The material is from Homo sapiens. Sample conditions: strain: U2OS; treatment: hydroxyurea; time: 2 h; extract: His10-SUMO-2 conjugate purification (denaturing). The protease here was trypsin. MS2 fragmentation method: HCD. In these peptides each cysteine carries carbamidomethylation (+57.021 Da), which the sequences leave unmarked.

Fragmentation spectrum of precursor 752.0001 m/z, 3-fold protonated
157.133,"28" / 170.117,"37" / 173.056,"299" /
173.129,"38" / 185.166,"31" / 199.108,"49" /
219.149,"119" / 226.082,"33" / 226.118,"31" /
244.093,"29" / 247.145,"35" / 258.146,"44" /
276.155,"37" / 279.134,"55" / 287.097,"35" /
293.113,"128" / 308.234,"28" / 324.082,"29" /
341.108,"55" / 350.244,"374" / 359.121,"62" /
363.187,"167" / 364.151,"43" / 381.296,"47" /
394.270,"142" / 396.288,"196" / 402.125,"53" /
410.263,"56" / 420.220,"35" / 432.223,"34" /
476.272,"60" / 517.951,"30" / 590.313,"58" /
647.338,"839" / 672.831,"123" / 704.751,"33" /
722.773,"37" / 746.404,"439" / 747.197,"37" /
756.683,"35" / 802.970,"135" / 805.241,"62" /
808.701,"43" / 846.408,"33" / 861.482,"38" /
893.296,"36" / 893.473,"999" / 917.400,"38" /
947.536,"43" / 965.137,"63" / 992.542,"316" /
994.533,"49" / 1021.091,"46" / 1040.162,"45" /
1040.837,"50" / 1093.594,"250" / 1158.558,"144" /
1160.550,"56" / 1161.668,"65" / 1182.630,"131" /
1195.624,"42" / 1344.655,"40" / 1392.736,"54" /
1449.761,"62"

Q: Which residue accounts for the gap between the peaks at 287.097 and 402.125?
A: Peak-to-peak difference 115.028; matches aspartate (D), residue mass 115.027.

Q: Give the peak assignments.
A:
y2 276.155
y3 363.187
y4 476.272
y5 590.313
y6 647.338
y7 746.404
y8 893.473
y9 992.542
y10 1093.594
y13 1392.736
y14 1449.761
b1 173.056
b2 287.097
b3 402.125
b6 805.241
y2-H2O 258.146
internal PT 199.108
internal VF-CO 219.149
internal EN-H2O 226.082
internal EN 244.093
internal VF 247.145
internal NDE-H2O 341.108
internal NDE 359.121

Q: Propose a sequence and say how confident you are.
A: (+43.01)-ENDENCGPTTTVFVGNISEK (prob. 99%)

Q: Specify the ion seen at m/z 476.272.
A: mz=476.272; ion=y4; description=the last 4 residues (ISEK), charge 1+